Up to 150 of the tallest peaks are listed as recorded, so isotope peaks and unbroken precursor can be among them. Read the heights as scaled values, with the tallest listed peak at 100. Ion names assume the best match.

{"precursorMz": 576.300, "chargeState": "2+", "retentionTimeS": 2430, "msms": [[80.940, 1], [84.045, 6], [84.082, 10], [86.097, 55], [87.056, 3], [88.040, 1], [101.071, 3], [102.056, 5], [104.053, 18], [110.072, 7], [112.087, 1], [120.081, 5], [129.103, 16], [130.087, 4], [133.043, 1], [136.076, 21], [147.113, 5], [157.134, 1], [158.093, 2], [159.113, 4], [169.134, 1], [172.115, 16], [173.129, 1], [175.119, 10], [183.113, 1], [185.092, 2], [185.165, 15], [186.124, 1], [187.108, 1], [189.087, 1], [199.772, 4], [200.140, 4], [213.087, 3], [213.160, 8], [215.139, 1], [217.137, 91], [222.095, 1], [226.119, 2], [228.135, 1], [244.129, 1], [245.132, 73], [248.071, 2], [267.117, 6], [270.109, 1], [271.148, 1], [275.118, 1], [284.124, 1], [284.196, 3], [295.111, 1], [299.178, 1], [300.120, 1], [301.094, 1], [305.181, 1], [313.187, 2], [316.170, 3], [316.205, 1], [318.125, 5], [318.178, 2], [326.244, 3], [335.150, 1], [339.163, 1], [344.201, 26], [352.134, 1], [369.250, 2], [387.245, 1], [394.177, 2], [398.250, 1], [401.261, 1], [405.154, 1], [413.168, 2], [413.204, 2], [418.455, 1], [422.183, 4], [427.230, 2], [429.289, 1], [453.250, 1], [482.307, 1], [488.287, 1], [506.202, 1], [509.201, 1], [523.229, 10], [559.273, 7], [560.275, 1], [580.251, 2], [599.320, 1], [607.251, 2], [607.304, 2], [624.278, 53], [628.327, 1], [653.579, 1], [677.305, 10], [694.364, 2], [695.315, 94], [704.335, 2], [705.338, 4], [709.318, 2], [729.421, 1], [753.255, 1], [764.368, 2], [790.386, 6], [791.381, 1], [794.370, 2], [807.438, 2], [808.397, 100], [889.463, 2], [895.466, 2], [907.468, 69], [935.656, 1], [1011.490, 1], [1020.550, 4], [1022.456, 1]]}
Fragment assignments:
y1	175.119
y2	335.150
y3	422.183
y4	523.229
y5	624.278
y6	695.315
y7	808.397
y8	907.468
y9	1020.550
b2	245.132
b3	344.201
y1-NH3	158.093
y2-NH3	318.125
y3-NH3	405.154
y4-NH3	506.202
y5-NH3	607.251
y6-H2O	677.305
y7-H2O	790.386
y8-H2O	889.463
a2	217.137
a3	316.205
LV-CO internal	185.165
TS internal	189.087
LV internal	213.160
SC[Carbamidomethyl] internal	248.071
VLA internal	284.196
LVL internal	326.244
imm. L/I	86.097
imm. M	104.053
imm. R-NH3	112.087
imm. C(cam)	133.043
Sequence: MLVLATTSC[Carbamidomethyl]R [high]
Mods: carbamidomethylation on C9 | Elemental formula: C47H86N14O15S2 | Bond coverage: 9 of 9 | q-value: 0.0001 | Organism: Schistosoma mansoni | Neutral mass: 1150.585 Da | Order not shown by the fragments: none
Likely co-fragmented peptide: SKPSVEYIDSLDSC[Carbamidomethyl]K, charge 3, m/z 576.61; its peaks: y1 147.113, b3 313.187, y3 394.177, y4 509.201, b6 628.327, y6 709.318

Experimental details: Sample: Schistosoma mansoni. Sample details: material: esophageal fragment; time: adult, 45 days after mouse infection. Proteins were cut into peptides with trypsin.